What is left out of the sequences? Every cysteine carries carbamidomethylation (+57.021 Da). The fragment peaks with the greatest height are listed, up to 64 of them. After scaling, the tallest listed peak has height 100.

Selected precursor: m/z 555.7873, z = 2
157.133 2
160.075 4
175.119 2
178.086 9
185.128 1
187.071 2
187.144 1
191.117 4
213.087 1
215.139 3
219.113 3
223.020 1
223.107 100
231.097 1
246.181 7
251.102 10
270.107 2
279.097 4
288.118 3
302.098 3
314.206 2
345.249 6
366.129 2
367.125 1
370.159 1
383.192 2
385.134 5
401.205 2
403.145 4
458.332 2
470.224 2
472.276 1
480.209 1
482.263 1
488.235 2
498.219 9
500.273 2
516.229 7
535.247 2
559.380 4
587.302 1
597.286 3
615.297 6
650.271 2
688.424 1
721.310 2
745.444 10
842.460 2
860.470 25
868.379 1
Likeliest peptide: SYDGETLVVK
Confidence in the match: 99%
Lower-ranked matches: none
Modifications: none; Chemical formula: C49H79N11O18; Error: -0.4 ppm; Matched intensity: 71%; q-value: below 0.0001; From protein: Spermidine/putrescine import ATP-binding protein PotA (potA, Q5LMU0); Position in protein: 25-34; Order not fixed by the main ion series: S1-Y2, V9-K10
Marked peaks:
- GE internal, 187.071
- TL-CO internal, 187.144
- ET-H2O internal, 213.087
- TL internal, 215.139
- a2+, 223.107
- ET internal, 231.097
- y2+, 246.181
- b2+, 251.102
- GET-H2O internal, 270.107
- YD internal, 279.097
- GET internal, 288.118
- DGE internal, 302.098
- TLV internal, 314.206
- y3+, 345.249
- b3+, 366.129
- GETL internal, 401.205
- DGET internal, 403.145
- y4+, 458.332
- y5+, 559.380
- y6+, 688.424
- y7+, 745.444
- y8-H2O+, 842.460
- y8+, 860.470

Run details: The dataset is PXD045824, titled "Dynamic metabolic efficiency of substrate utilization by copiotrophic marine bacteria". The study covers Alteromonas macleodii and Ruegeria pomeroyi DSS-3. Sample details: strain: DSS-3; material: cells; medium: acetate. Proteins were proteolysed with trypsin. The data come from Orbitrap Fusion.